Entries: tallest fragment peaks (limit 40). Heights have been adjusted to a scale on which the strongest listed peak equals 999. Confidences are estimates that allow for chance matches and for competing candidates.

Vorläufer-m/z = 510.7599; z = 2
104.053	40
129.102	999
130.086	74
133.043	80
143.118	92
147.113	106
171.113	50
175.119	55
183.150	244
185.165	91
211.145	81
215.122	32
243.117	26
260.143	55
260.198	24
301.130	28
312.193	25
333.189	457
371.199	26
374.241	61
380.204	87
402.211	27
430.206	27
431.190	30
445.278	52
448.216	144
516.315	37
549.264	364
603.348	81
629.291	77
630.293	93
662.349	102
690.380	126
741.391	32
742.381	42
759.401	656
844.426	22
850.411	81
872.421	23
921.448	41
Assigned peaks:
147.11,y1
260.20,y2
374.24,y4
445.28,y5
516.32,y6
603.35,y7
690.38,y8
850.41,y9
921.45,y10
171.11,b2
129.10,y1-H2O
130.09,y1-NH3
143.12,a2
133.04,imm. C(cam)
Best match: VAC(+57.02)SSAAGGLK 99%
Elemental formula: C41H73N13O15S; Mass error: -1.7 ppm; Explained intensity: 40%; Cleavages seen: 9 of 10; Protein: MutL protein (HMPREF0397_1008, D5RCS3); Residues: 70-80; Species: Fusobacterium nucleatum; Stretches of unproven order: none

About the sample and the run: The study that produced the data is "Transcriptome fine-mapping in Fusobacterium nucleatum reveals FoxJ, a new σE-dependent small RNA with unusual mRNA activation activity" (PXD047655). The biological material was derived from Fusobacterium nucleatum subsp. nucleatum ATCC 23726. Sample conditions: strain: ATCC 23726; material: cells; genome: NZ_CP028109.1. The proteins had been digested by trypsin. Mass spectrometer Orbitrap Fusion, fragmentation HCD.